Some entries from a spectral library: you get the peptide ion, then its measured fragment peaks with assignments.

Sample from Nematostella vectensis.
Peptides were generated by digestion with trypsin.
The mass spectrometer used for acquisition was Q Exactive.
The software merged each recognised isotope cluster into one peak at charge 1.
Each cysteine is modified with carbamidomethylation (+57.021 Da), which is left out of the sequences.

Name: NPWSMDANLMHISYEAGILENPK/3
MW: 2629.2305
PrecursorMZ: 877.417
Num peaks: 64
184.108 10 a2
195.076 10 b2-NH3
212.103 8 b2
226.155 5 y2-H2O
243.134 5 int. LE
244.166 23 y2
251.114 5
251.151 6 int. HI
256.145 8 int. PW-CO
284.139 8 int. PW
294.123 11
294.155 4
339.143 5
341.182 6 y3-NH3
358.208 16 y3
381.156 16 b3-NH3
398.182 27 b3
468.188 9 b4-NH3
487.250 11 y4
497.307 8
592.253 6
600.335 18 y5
632.256 5
645.357 5
733.382 10
770.444 22 y7
799.383 7
804.497 24
841.476 20 y8
869.389 6
896.445 8
900.371 6
915.474 6
970.514 16 y9
984.503 5
985.493 6
997.498 14
999.499 7 y18-NH3 2+
1013.453 11
1057.061 7
1119.513 5
1122.572 8
1133.591 18 y10
1156.580 5
1193.611 9
1195.614 5
1220.612 64 y11
1222.631 8
1297.556 9 b11
1333.703 17 y12
1410.639 5 b12
1470.758 45 y13
1602.793 5
1711.798 26
1752.947 33
1899.946 24 y17
2014.985 36 y18
2146.031 38 y19
2215.051 8 y20-H2O
2233.057 100 y20
2419.148 40 y21
2516.189 21 y22
2595.188 9
2612.194 7
Match confidence: 99%

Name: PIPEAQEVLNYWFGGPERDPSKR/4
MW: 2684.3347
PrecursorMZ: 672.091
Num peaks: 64
185.165 4 int. VL-CO
199.108 9 int. PE-CO
203.139 10
211.144 12 b2
213.160 4 int. VL
227.102 15 int. PE
228.134 9 int. LN
241.082 4
258.109 4 int. QE
298.140 16 int. PEA
347.207 5
357.178 4 int. QEV
426.198 12 int. PEAQ
432.726 5
437.240 5 b4
470.263 8 int. QEVL
487.299 97 y4
508.280 6 b5
555.240 20 int. PEAQE
569.328 6
612.273 5
636.334 16 b6
654.309 19 int. PEAQEV
744.436 5
759.336 9
760.351 4
765.378 58 b7
814.393 4
846.404 12 y14-NH3 2+
860.389 6
864.443 24 b8
881.434 4
911.454 66 y15 2+
945.419 14
967.525 12
977.525 5 b9
1025.516 8 y17 2+
1026.538 25
1026.547 5
1041.541 6 y9
1044.500 8
1081.537 5 y10-NH3
1091.575 6 b10
1098.565 44 y10
1108.483 10
1190.079 5
1222.528 18
1245.635 81 y11
1335.613 11
1431.712 83 y12
1594.775 56 y13
1708.814 100 y14
1804.875 18 y15-NH3
1832.872 5
1903.951 4 y16-NH3
1920.963 23 y16
1988.912 4
2031.994 7 y17-H2O
2178.065 7 y18
2232.074 5 y19-NH3
2249.109 29 y19
2380.174 7
2458.174 11 y21-NH3
2475.196 41 y21
Match confidence: 99%

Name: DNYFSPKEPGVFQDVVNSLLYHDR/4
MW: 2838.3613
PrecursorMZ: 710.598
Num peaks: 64
195.040 9
202.083 12 a2
212.066 13 b2-H2O
213.050 12 b2-NH3
215.103 8 int. DV
226.155 17 int. PK
230.077 72 b2
244.093 10 int. QD
254.150 9 int. PGV
276.134 15 int. FQ
283.143 13
286.137 6
290.146 9 y2
313.187 7 int. SPK
337.187 8 int. PKE-H2O
348.117 6
355.197 10 int. PKE
391.160 19 int. FQD
393.139 22 b3
427.204 26 y3
441.216 8
442.231 13 int. SPKE
495.186 8
514.274 10
589.304 9
590.266 56 y4
596.304 7
608.338 40 int. PKEPGV
613.340 13
644.309 8
695.376 16
703.352 60 y5
743.374 10
755.411 8
768.060 8
803.403 16 y13 2+
816.434 31 y6
831.413 11
842.441 11
867.421 14
903.469 41 y7
909.469 12
960.453 7 b17-NH3 2+
975.526 9
980.502 10
981.440 14 b8
989.526 7
998.501 16
999.488 10 y8-H2O
1017.510 100 y8
1022.564 7
1099.552 7 y9-NH3
1116.576 50 y9
1117.595 15
1135.498 14 b10
1136.522 8
1215.638 13 y10
1234.579 19 b11
1330.674 62 y11
1441.706 31 y12-NH3
1458.741 18 y12
1858.946 40 y16
2213.132 18 y19
2610.335 6
Match confidence: 99%